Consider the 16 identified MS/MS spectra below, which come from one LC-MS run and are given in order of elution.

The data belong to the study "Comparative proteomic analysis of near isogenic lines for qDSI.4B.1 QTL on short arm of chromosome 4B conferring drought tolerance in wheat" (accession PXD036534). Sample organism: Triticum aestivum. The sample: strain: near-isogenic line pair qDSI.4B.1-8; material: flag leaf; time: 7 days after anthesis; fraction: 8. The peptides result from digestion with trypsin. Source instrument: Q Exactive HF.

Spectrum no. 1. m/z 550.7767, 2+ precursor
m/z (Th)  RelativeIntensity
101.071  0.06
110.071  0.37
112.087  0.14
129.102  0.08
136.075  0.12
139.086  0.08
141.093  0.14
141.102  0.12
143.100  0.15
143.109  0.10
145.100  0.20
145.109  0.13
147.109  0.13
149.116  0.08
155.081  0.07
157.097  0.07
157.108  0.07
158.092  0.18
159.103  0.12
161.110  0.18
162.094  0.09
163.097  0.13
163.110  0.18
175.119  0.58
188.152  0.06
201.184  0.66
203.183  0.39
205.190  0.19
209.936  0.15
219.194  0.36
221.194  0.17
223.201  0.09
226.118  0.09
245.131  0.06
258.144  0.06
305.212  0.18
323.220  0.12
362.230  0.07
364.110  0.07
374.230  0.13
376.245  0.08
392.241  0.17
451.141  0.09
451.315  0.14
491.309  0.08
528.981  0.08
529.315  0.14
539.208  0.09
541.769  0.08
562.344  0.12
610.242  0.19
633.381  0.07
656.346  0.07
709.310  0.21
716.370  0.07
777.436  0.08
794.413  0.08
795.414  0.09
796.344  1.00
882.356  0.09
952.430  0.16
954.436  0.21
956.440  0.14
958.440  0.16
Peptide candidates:
#1 (+304.21)-SVAASGC(+45.99)R (confidence 0.99)
Error: -3.0 ppm | Neutral mass: 1099.539 Da
Fragment matches: 112.087 = immonium R-NH3, 157.108 = y1-H2O, 158.092 = y1-NH3, 175.119 = y1, 305.212 = cleaved tag, 364.110 = y3-NH3, 392.241 = b1, 451.141 = y4-NH3, 491.309 = b2, 539.208 = y5, 541.769 = precursor-H2O^2, 562.344 = b3, 610.242 = y6, 633.381 = b4, 709.310 = y7, 777.436 = b6

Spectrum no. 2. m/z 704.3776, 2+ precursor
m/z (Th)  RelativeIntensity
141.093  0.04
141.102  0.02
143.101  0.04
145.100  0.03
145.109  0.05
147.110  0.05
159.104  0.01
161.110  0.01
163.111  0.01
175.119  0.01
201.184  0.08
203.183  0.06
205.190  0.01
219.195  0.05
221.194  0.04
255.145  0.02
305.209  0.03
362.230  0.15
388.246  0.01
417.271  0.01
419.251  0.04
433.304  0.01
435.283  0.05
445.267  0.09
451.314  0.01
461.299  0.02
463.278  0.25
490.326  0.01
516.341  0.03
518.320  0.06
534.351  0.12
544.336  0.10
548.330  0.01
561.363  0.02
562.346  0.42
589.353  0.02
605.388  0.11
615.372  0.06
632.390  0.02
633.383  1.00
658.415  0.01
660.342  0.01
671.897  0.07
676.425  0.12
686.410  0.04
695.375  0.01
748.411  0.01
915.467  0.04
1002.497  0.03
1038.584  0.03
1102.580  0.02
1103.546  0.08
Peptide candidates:
#1 (+304.21)-TSPSAPGSFPR (confidence 0.90)
Error: -3.9 ppm | Source protein: Alpha/beta hydrolase fold-3 domain-containing protein (CFC21_028475, A0A9R1EQ40) | Neutral mass: 1406.741 Da
Fragment matches: 175.119 = y1, 255.145 = y2-NH3, 305.209 = cleaved tag, 562.346 = a3, 660.342 = y6, 695.375 = precursor-H2O^2, 748.411 = b5, 915.467 = y9, 1002.497 = y10

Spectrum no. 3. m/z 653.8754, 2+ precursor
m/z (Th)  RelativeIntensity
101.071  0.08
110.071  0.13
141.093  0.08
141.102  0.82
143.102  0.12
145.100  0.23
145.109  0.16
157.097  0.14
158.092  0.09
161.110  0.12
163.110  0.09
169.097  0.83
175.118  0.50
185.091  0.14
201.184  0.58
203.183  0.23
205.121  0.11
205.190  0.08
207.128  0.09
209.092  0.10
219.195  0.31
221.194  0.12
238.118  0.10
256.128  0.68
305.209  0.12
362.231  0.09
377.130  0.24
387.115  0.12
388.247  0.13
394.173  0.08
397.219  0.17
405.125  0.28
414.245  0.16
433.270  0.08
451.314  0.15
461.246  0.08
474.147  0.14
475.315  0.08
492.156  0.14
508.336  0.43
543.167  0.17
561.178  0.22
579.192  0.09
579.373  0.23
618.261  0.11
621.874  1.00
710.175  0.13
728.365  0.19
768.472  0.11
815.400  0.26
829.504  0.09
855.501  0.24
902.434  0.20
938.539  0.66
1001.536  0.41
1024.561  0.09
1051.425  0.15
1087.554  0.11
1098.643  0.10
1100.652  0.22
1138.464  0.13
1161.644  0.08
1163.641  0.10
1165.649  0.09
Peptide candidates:
#1 (+304.21)-M(+15.99)SLLQPAAR (confidence 0.90)
Error: -1.5 ppm | Neutral mass: 1305.736 Da
Fragment matches: 101.071 = immonium Q, 158.092 = y1-NH3, 175.118 = y1, 397.219 = y4-NH3, 414.245 = y4, 621.874 = precursor-CH4SO^2, 768.472 = y7, 829.504 = b5-CH4SO, 855.501 = y8

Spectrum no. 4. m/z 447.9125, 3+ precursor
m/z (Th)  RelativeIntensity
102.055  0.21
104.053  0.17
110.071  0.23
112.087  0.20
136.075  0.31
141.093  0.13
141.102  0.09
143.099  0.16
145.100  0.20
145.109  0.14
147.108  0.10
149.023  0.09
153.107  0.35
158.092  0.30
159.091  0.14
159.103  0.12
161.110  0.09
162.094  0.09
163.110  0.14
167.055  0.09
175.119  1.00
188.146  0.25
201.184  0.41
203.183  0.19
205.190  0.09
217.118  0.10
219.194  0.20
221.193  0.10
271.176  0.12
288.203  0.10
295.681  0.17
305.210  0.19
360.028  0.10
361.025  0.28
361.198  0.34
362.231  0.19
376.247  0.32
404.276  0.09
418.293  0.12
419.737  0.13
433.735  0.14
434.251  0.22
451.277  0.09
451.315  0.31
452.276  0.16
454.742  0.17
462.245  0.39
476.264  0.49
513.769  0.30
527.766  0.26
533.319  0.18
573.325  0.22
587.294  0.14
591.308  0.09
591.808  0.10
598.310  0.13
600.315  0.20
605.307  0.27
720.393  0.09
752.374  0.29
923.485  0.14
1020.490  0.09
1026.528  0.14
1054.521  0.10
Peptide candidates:
#1 (+304.21)-ERFEGMIR (confidence 0.99)
Error: -1.6 ppm | Neutral mass: 1340.716 Da
Fragment matches: 102.055 = immonium E, 104.053 = immonium M, 112.087 = immonium R-NH3, 158.092 = y1-NH3, 175.119 = y1, 271.176 = y2-NH3, 288.203 = y2, 295.681 = b2^2, 305.210 = cleaved tag, 433.735 = b4^2, 434.251 = b1, 454.742 = y7^2, 462.245 = b5^2, 476.264 = y4, 527.766 = b6^2, 573.325 = b2-NH3, 587.294 = y5-H2O, 605.307 = y5, 720.393 = b3-NH3, 752.374 = y6, 923.485 = b5, 1026.528 = a6, 1054.521 = b6

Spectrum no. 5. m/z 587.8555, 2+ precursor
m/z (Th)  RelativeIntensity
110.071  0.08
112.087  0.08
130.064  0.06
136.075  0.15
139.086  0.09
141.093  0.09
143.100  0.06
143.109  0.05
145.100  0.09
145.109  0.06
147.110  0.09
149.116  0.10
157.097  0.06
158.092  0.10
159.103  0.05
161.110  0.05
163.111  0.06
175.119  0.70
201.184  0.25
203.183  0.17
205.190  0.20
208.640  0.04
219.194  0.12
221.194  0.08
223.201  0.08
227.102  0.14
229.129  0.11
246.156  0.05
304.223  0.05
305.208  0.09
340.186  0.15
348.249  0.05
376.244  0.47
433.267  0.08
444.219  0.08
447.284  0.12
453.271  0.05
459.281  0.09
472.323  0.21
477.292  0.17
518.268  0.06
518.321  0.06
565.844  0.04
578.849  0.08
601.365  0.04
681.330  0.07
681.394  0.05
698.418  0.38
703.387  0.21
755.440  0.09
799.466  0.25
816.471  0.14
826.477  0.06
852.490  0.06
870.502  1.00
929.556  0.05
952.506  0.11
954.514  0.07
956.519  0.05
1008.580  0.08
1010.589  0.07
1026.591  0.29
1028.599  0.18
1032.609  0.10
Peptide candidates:
#1 (+304.21)-ATPELLAR (confidence 0.99)
Error: -5.1 ppm | Neutral mass: 1173.696 Da
Fragment matches: 112.087 = immonium R-NH3, 158.092 = y1-NH3, 175.119 = y1, 229.129 = y2-NH3, 246.156 = y2, 340.186 = PEL internal, 376.244 = b1, 453.271 = PELL internal, 459.281 = b2-H2O, 472.323 = y4, 477.292 = b2, 578.849 = precursor-H2O^2, 601.365 = y5, 681.394 = y6-NH3, 698.418 = y6, 703.387 = b4, 799.466 = y7, 816.471 = b5, 929.556 = b6

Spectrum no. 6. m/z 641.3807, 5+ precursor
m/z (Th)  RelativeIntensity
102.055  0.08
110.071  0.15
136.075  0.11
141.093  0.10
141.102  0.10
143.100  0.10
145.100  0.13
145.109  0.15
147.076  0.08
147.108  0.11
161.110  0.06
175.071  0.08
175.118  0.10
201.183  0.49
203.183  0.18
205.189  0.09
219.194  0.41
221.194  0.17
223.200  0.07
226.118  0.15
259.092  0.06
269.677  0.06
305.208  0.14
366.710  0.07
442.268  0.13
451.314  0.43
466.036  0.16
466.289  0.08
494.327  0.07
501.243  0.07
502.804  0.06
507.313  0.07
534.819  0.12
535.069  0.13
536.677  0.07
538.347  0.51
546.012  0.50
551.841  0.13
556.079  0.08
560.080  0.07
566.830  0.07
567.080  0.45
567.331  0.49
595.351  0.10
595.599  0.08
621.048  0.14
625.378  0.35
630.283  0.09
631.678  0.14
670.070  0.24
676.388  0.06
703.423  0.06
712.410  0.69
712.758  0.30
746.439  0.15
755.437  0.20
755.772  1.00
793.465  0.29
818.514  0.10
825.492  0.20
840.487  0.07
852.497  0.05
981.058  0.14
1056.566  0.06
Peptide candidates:
#1 (+304.21)-HLK(+304.21)DTK(+304.21)PQFQEIISSSK(+304.21) (confidence 0.99)
Error: -3.9 ppm | Neutral mass: 3201.867 Da
Fragment matches: 102.055 = immonium E, 110.071 = immonium H, 147.076 = SS-CO internal, 175.071 = SS internal, 226.118 = PQ internal, 269.677 = y2^2, 442.268 = b1, 451.314 = y1, 494.327 = b3^2, 501.243 = PQFQ internal, 538.347 = y2, 546.012 = b6^3, 551.841 = b4^2, 621.048 = b8^3, 625.378 = y3, 630.283 = PQFQE internal, 670.070 = b9^3, 712.410 = y4, 712.758 = b10^3, 755.772 = b11^3, 793.465 = b12^3, 818.514 = b6^2, 825.492 = y5

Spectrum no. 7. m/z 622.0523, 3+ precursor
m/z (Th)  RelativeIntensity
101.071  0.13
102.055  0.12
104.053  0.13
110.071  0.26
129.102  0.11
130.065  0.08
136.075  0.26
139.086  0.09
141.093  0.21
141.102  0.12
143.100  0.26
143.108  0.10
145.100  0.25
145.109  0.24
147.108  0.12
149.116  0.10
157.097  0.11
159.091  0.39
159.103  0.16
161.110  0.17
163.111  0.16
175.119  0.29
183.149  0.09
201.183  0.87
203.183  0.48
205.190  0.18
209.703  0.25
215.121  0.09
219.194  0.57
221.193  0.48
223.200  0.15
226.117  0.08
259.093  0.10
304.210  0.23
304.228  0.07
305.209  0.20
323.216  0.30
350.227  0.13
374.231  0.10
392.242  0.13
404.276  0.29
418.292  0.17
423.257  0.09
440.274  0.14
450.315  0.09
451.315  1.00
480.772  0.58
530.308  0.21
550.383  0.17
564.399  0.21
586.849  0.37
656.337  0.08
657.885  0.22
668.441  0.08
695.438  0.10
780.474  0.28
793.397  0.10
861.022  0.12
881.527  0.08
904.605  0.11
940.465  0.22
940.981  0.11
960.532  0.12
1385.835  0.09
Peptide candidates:
#1 (+304.21)-VGLRDDVLAAVK(+304.21) (confidence 0.99)
Error: -2.8 ppm | Neutral mass: 1863.135 Da
Fragment matches: 305.209 = cleaved tag, 404.276 = b1, 423.257 = b5^2, 451.315 = y1, 480.772 = b6^2, 530.308 = b7^2, 550.383 = y2, 586.849 = b8^2, 657.885 = b10^2, 904.605 = y6, 960.532 = b6, 1385.835 = y10-H2O

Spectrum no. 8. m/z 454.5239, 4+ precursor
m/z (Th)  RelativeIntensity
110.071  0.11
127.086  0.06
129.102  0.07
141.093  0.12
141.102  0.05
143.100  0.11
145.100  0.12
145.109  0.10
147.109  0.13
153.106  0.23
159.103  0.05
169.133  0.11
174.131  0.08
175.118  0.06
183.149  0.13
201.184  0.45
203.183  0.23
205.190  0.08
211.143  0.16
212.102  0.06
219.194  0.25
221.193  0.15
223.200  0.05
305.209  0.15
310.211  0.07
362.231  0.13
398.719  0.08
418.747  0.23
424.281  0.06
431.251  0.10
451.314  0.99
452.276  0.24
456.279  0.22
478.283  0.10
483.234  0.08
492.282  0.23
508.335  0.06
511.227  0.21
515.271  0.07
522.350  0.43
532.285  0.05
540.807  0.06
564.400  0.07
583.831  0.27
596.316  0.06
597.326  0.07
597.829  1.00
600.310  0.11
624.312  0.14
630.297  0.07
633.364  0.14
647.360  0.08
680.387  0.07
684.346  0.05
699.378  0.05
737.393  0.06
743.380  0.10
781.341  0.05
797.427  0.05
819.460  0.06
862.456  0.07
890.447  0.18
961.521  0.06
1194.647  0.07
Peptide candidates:
#1 (+304.21)-FLDRFPNVAK(+304.21) (confidence 0.99)
Error: +0.0 ppm | Neutral mass: 1814.066 Da
Fragment matches: 305.209 = cleaved tag, 418.747 = b4^2, 424.281 = a1, 451.314 = y1, 452.276 = b1, 492.282 = b5^2, 515.271 = RFPN internal, 522.350 = y2, 532.285 = LDRF internal, 540.807 = b6^2, 597.829 = b7^2, 647.360 = b8^2, 680.387 = b3, 819.460 = b4-NH3, 1194.647 = b7

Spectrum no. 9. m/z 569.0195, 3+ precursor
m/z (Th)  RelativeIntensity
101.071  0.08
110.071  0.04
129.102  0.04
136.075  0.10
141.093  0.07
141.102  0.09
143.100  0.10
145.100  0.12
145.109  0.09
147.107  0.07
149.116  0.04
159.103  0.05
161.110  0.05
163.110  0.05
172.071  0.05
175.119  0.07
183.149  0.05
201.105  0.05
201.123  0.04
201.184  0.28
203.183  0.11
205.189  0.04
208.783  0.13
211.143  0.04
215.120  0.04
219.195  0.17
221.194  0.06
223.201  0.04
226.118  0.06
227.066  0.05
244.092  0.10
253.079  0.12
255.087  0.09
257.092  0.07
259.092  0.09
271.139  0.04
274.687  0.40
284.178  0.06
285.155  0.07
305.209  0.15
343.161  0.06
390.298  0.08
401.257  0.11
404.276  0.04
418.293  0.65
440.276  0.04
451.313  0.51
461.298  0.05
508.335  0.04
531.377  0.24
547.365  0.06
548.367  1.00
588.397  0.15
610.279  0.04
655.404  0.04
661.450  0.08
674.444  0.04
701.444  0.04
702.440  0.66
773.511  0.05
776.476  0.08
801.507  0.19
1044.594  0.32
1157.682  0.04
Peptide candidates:
#1 (+304.21)-ILGNVQDLPK(+304.21) (confidence 0.99)
Error: -1.7 ppm | Neutral mass: 1704.037 Da
Fragment matches: 101.071 = immonium Q, 172.071 = GN internal, 183.149 = LP-CO internal, 211.143 = LP internal, 244.092 = QD internal, 271.139 = GNV internal, 274.687 = y2^2, 285.155 = LGN internal, 305.209 = cleaved tag, 343.161 = VQD internal, 390.298 = a1, 418.293 = b1, 451.313 = y1, 531.377 = b2, 548.367 = y2, 588.397 = b3, 661.450 = y3, 674.444 = a4, 702.440 = b4, 773.511 = a5, 776.476 = y4, 801.507 = b5, 1044.594 = b7, 1157.682 = b8

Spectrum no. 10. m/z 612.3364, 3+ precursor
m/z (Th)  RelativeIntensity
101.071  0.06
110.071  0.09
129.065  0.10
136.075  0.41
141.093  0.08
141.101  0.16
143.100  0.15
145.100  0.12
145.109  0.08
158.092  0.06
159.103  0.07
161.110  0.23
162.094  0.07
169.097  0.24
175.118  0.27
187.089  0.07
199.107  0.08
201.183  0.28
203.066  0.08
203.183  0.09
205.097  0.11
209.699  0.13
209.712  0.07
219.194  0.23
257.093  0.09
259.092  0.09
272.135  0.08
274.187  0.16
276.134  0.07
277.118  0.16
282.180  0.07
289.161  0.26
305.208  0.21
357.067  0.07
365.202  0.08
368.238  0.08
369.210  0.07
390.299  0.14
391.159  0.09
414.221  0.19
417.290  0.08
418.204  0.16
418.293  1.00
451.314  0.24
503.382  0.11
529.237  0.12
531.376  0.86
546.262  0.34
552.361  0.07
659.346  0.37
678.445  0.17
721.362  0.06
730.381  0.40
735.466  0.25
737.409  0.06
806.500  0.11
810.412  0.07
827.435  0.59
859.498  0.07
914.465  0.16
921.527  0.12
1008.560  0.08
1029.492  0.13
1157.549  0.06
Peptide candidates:
#1 (+304.21)-LIFGADSPAIQENR (confidence 0.99)
Error: -1.0 ppm | Neutral mass: 1833.987 Da
Fragment matches: 101.071 = immonium Q, 129.065 = GA internal, 141.101 = PA-CO internal, 158.092 = y1-NH3, 169.097 = PA internal, 175.118 = y1, 203.066 = DS internal, 205.097 = FG internal, 272.135 = y2-NH3, 276.134 = FGA internal, 282.180 = PAI internal, 289.161 = y2, 369.210 = SPAI internal, 390.299 = a1, 391.159 = FGAD internal, 414.221 = y7^2, 418.204 = y3, 418.293 = b1, 503.382 = a2, 529.237 = y4-NH3, 531.376 = b2, 546.262 = y4, 659.346 = y5, 678.445 = b3, 730.381 = y6, 735.466 = b4, 806.500 = b5, 810.412 = y7-NH3, 827.435 = y7, 914.465 = y8, 921.527 = b6, 1008.560 = b7, 1029.492 = y9, 1157.549 = y11

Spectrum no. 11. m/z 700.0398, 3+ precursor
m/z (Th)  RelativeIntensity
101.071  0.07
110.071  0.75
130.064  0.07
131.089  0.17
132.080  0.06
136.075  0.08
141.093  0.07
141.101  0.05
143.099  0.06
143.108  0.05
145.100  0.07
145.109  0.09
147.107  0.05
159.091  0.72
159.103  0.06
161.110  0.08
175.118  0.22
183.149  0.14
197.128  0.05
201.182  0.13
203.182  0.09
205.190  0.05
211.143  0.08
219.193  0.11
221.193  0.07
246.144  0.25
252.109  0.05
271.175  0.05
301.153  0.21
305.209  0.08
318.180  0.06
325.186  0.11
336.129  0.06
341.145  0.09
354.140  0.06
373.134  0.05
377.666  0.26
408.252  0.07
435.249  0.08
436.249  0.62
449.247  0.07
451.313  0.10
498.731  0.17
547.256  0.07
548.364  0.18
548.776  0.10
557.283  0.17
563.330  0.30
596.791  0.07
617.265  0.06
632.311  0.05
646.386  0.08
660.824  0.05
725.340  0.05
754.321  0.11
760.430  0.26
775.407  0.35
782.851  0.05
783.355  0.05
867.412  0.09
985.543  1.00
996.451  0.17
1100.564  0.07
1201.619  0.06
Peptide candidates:
#1 (+304.21)-MPLNHTDPLPDQFIR (confidence 0.99)
Error: -0.4 ppm | Neutral mass: 2097.098 Da
Fragment matches: 101.071 = immonium Q, 110.071 = immonium H, 175.118 = y1, 183.149 = PL-CO internal, 211.143 = PL internal, 252.109 = NH internal, 271.175 = y2-NH3, 305.209 = cleaved tag, 325.186 = PLN internal, 336.129 = HTD-H2O internal, 341.145 = PDQ internal, 354.140 = HTD internal, 408.252 = a1, 436.249 = b1, 449.247 = b5^2, 548.776 = b7-NH3^2, 557.283 = b7^2, 563.330 = y4, 646.386 = b3, 760.430 = b4, 775.407 = y6, 985.543 = y8, 1100.564 = y9, 1201.619 = y10

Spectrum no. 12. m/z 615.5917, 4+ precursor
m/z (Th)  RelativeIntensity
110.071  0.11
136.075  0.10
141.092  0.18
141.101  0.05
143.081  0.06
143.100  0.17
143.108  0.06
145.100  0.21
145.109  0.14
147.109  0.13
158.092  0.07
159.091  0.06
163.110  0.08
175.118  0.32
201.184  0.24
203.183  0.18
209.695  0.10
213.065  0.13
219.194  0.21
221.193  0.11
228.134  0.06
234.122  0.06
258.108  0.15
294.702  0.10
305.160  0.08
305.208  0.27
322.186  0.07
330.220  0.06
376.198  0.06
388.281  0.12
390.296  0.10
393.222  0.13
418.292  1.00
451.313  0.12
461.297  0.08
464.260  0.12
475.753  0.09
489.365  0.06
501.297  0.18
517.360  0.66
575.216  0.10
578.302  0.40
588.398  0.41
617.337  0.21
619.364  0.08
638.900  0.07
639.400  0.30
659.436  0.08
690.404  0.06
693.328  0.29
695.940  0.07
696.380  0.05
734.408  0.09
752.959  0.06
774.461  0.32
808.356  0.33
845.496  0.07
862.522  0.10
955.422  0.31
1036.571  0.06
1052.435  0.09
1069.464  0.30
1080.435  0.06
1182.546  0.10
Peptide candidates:
#1 (+304.21)-LVAADAK(+304.21)LNFDDNAAFR (confidence 0.99)
Error: -2.1 ppm | Neutral mass: 2458.338 Da
Fragment matches: 143.081 = AA internal, 158.092 = y1-NH3, 175.118 = y1, 228.134 = LN internal, 258.108 = AAD internal, 305.160 = y2-NH3, 322.186 = y2, 376.198 = y3-NH3, 390.296 = a1, 393.222 = y3, 418.292 = b1, 464.260 = y4, 489.365 = a2, 517.360 = b2, 578.302 = y5, 588.398 = b3, 619.364 = DAK(+304.21) internal, 639.400 = b7^2, 659.436 = b4, 690.404 = ADAK(+304.21) internal, 693.328 = y6, 695.940 = b8^2, 752.959 = b9^2, 774.461 = b5, 808.356 = y7, 845.496 = b6, 955.422 = y8, 1052.435 = y9-NH3, 1069.464 = y9, 1182.546 = y10

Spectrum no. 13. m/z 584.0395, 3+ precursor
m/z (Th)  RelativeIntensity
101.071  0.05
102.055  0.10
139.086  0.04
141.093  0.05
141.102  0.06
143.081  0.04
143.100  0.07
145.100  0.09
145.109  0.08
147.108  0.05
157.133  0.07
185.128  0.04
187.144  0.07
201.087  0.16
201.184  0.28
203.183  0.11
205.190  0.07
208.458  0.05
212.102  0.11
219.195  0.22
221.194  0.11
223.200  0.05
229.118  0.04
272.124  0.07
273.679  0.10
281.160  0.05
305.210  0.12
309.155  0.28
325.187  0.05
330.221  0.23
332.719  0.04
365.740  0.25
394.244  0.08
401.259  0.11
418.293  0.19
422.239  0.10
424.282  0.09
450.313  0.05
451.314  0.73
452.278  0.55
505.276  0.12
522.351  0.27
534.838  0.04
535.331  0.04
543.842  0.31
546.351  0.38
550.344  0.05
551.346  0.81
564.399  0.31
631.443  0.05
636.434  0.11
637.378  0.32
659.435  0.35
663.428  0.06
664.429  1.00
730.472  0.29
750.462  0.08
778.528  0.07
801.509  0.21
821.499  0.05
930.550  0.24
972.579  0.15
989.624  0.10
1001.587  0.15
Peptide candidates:
#1 (+304.21)-FVLPPNLTLK(+304.21) (confidence 0.99)
Error: -2.7 ppm | Neutral mass: 1749.097 Da
Fragment matches: 212.102 = PN internal, 305.210 = cleaved tag, 309.155 = PPN internal, 325.187 = PNL internal, 422.239 = LPPN internal, 424.282 = a1, 451.314 = y1, 452.278 = b1, 534.838 = y7-H2O^2, 535.331 = y7-NH3^2, 543.842 = y7^2, 551.346 = b2, 564.399 = y2, 636.434 = a3, 664.429 = b3, 778.528 = y4, 972.579 = b6, 989.624 = y6
Probable co-eluting peptide: (+304.21)-LQLAAEALDAK(+304.21) (3+, m/z 584.35): 522.351 = y2, 546.351 = b2, 637.378 = y3, 659.435 = b3, 730.472 = b4, 750.462 = y4, 801.509 = b5, 821.499 = y5, 930.550 = b6, 1001.587 = b7

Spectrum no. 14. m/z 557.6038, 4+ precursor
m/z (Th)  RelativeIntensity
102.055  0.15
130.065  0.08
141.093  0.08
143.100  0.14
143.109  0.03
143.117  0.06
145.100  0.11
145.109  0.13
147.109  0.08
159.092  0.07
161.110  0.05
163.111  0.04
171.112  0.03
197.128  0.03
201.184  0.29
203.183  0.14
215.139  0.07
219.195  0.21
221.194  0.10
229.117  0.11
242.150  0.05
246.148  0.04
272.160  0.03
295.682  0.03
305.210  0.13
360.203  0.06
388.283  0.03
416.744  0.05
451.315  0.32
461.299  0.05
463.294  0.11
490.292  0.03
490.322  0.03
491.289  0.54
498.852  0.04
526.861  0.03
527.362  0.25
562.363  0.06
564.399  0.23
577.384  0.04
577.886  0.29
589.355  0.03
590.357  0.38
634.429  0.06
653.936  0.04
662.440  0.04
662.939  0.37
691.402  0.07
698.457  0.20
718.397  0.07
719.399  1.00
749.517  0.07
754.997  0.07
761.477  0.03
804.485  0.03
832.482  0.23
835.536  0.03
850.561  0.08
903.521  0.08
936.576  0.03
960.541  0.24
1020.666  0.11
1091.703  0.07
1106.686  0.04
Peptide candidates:
#1 (+304.21)-WVELAGLTGK(+304.21)LK(+304.21) (confidence 0.99)
Error: -0.3 ppm | Neutral mass: 2226.386 Da
Fragment matches: 102.055 = immonium E, 143.117 = GL-CO internal, 159.092 = immonium W, 171.112 = GL internal, 197.128 = LT-H2O internal, 215.139 = LT internal, 229.117 = VE internal, 242.150 = LAG internal, 272.160 = GLT internal, 305.210 = cleaved tag, 451.315 = y1, 463.294 = a1, 491.289 = b1, 498.852 = y3^2, 527.362 = y4^2, 562.363 = a2, 564.399 = y2, 577.886 = y5^2, 590.357 = b2, 634.429 = y6^2, 653.936 = y7-H2O^2, 662.939 = y7^2, 691.402 = a3, 698.457 = y8^2, 719.399 = b3, 754.997 = y9^2, 804.485 = a4, 832.482 = b4, 903.521 = b5, 960.541 = b6

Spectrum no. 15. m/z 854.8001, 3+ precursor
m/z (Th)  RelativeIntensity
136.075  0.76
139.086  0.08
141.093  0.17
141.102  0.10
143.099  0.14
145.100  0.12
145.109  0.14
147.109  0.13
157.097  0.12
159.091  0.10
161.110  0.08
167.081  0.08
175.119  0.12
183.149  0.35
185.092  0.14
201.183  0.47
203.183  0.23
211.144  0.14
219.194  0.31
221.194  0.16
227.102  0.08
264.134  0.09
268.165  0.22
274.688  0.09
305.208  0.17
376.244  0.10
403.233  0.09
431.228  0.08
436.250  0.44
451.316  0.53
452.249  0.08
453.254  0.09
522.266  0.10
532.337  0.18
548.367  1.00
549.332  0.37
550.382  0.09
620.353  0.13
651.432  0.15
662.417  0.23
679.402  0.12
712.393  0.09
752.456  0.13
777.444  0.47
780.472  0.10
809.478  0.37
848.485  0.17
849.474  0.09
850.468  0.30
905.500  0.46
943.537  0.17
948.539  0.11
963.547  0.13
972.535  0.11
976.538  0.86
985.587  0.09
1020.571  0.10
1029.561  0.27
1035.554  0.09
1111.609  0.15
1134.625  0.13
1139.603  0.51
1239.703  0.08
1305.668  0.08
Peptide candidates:
#1 (+304.21)-MIIDAGAYPSPLGYGGFPK(+304.21) (confidence 0.99)
Error: -1.1 ppm | Neutral mass: 2561.378 Da
Fragment matches: 136.075 = immonium Y, 157.097 = PS-CO internal, 167.081 = PS-H2O internal, 183.149 = PL-CO internal, 185.092 = PS internal, 211.144 = PL internal, 268.165 = PLG internal, 274.688 = y2^2, 431.228 = PLGY internal, 436.250 = b1, 451.316 = y1, 452.249 = PSPLG internal, 548.367 = y2, 549.332 = b2, 620.353 = y9^2, 662.417 = b3, 712.393 = y11^2, 752.456 = y4, 777.444 = b4, 809.478 = y5, 848.485 = b5, 905.500 = b6, 948.539 = a7, 972.535 = y6, 976.538 = b7, 1029.561 = y7, 1111.609 = a8, 1139.603 = b8, 1239.703 = y9, 1305.668 = b10-H2O

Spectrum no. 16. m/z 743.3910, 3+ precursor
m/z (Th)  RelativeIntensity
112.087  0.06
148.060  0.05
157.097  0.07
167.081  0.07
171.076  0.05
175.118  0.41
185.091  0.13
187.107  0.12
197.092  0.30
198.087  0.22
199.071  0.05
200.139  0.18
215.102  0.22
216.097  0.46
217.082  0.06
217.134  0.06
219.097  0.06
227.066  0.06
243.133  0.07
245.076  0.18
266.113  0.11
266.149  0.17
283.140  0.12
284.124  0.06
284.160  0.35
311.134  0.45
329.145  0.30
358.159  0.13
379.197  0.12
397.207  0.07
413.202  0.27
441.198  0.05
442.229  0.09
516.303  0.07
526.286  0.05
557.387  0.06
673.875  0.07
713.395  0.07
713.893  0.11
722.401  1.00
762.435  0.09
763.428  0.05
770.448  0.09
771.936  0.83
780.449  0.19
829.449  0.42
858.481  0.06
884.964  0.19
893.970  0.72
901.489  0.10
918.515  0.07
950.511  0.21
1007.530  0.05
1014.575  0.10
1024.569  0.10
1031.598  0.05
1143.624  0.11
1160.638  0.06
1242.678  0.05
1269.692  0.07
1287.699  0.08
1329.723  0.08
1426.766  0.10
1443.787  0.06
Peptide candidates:
#1 (+42.01)-ATNIEDVPSVELMTELLRR (confidence 0.99)
Error: -0.3 ppm | Neutral mass: 2227.151 Da
Fragment matches: 112.087 = immonium R-NH3, 157.097 = PS-CO internal, 167.081 = PS-H2O internal, 175.118 = y1, 185.091 = PS internal, 187.107 = a2, 197.092 = b2-H2O, 198.087 = TN-H2O internal, 215.102 = b2, 216.097 = TN internal, 217.082 = ED-CO internal, 227.066 = ED-H2O internal, 243.133 = IE internal, 245.076 = ED internal, 266.149 = VPS-H2O internal, 284.160 = VPS internal, 311.134 = b3-H2O, 329.145 = b3, 358.159 = IED internal, 413.202 = PSVE internal, 441.198 = EDVP internal, 442.229 = b4, 516.303 = y8^2, 526.286 = PSVEL internal, 557.387 = y4, 673.875 = y11^2, 713.395 = y12-H2O^2, 713.893 = y12-NH3^2, 722.401 = y12^2, 763.428 = y13-NH3^2, 770.448 = y6-NH3, 771.936 = y13^2, 829.449 = y14^2, 884.964 = y15-H2O^2, 893.970 = y15^2, 901.489 = y7-NH3, 918.515 = y7, 950.511 = y16^2, 1007.530 = y17^2, 1014.575 = y8-NH3, 1031.598 = y8, 1143.624 = y9-NH3, 1160.638 = y9, 1242.678 = y10-NH3, 1329.723 = y11-NH3, 1426.766 = y12-NH3, 1443.787 = y12